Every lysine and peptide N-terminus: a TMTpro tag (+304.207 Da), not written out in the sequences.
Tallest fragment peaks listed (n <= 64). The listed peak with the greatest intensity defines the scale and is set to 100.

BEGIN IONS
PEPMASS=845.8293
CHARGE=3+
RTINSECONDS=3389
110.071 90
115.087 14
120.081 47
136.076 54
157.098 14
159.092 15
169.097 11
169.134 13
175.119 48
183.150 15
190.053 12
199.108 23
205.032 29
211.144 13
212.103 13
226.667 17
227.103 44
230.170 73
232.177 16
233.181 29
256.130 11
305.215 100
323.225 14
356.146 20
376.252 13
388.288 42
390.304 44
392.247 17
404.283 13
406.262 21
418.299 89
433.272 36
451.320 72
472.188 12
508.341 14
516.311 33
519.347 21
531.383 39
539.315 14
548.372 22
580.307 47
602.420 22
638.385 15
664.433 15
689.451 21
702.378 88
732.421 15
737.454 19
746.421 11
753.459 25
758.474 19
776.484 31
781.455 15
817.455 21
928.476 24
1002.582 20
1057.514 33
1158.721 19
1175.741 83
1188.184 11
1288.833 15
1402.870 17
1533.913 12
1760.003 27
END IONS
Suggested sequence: IIASSPEMNLPTVSALRK, 0.99
PTMs: only the fixed ones; Elemental formula: C100[13C]14H197N25[15N]4O32S; Calculated mass: 2534.4751 Da; Precursor mass error: -3.6 ppm; Bond coverage: 10 of 17; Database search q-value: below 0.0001; Taxon: Homo sapiens; Precursor neutral mass: 2534.466 Da; Order not fixed by the main ion series: P6-E7, P11-R17
Identified fragments:
* 305.215 = whole tag
* 390.304 = a(1)
* 418.299 = b(1)
* 451.320 = y(1)
* 472.188 = int. PEMN
* 531.383 = b(2)
* 602.420 = b(3)
* 689.451 = b(4)
* 758.474 = b(5)-18
* 776.484 = b(5)
* 1002.582 = b(7)
* 1158.721 = y(8)-17
* 1175.741 = y(8)
* 1288.833 = y(9)
* 1402.870 = y(10)
* 1533.913 = y(11)
* 1760.003 = y(13)

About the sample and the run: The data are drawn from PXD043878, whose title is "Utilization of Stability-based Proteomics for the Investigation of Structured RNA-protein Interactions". Organism(s): Homo sapiens. Conditions of this sample: strain: LNCaP; material: nuclear lysate. Proteins were subjected to digestion with trypsin. Measured on Orbitrap Exploris 480 (HCD).